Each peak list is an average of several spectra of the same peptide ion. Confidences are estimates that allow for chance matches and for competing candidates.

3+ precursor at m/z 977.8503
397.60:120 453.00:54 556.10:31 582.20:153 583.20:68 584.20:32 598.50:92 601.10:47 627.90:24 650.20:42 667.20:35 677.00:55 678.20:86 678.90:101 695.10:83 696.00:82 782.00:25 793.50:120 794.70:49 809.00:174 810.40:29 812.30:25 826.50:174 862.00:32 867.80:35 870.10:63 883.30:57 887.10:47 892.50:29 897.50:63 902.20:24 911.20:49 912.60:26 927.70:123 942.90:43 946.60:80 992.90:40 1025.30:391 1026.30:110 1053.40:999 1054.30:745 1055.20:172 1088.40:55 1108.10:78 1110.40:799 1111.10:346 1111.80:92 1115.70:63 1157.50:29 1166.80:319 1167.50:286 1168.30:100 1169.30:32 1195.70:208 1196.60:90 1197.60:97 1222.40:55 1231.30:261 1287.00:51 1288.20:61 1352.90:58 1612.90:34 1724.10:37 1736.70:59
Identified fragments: 793.50 is y7; 397.60 is y7 2+; 1195.70 is y11; 598.50 is y11 2+; 1025.30 is y19 2+; 1053.40 is y20 2+; 1110.40 is y21 2+; 1166.80 is y22 2+; 1231.30 is y23 2+; 1288.20 is y24 2+; 897.50 is y25 3+; 826.50 is b7; 1167.50 is b22 2+; 1222.40 is y23-H2O 2+; 782.00 is b14-H2O 2+; 582.20 is b5-H2O or y5-NH3; 1196.60 is y11 iso1
Matches:
1. ELNNEILGPVIQFLGVPYAAPPTGEHR, probability 0.90
Modified residues: none; Intensity explained: 52%; Bond coverage: 10 of 26; Source protein: Neuroligin-1 (Nlgn1, Q62765); Species: Rattus norvegicus; Order taken from the database: E1-L2, P9-V16, P17-A20, T23-R27

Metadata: The sample comes from Rattus norvegicus. Note that fragmentation was by CID. Fragments were measured at unit resolution, so match them within 0.5 m/z.